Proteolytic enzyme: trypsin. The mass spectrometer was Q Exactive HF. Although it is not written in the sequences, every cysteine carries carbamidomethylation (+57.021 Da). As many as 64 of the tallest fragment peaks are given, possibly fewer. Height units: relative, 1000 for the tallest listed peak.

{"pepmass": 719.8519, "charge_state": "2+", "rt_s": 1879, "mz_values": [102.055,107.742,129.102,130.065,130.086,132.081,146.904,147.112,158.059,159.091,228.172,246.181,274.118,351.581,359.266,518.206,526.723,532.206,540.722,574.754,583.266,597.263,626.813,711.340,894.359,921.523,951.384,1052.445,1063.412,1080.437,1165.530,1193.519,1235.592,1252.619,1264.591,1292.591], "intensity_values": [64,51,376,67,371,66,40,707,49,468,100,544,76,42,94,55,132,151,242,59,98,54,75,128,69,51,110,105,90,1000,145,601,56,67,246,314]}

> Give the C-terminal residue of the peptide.
Lysine, i.e. K.

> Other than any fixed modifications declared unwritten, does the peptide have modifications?
Negative.

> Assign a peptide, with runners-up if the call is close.
WSEDRYNEIVK - 99%

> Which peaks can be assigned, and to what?
b8 1080.437
y1 147.112
b9 1193.519
y2 246.181
imm(W) 159.091
y1-H2O 129.102
y1-NH3 130.086
b10 1292.591
a10 1264.591
b8++ 540.722
b8-NH3++ 532.206
a9 1165.530
precursor-NH3++ 711.340
b7 951.384
a8 1052.445
y2-H2O 228.172
y3 359.266
b8-NH3 1063.412
b2 274.118
y10++ 626.813
y10 1252.619
imm(E) 102.055
y10-NH3 1235.592
b9++ 597.263
y7 921.523

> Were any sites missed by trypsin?
1 in total, after R5.

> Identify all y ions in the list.
y1, y2, y3, y7 and y10.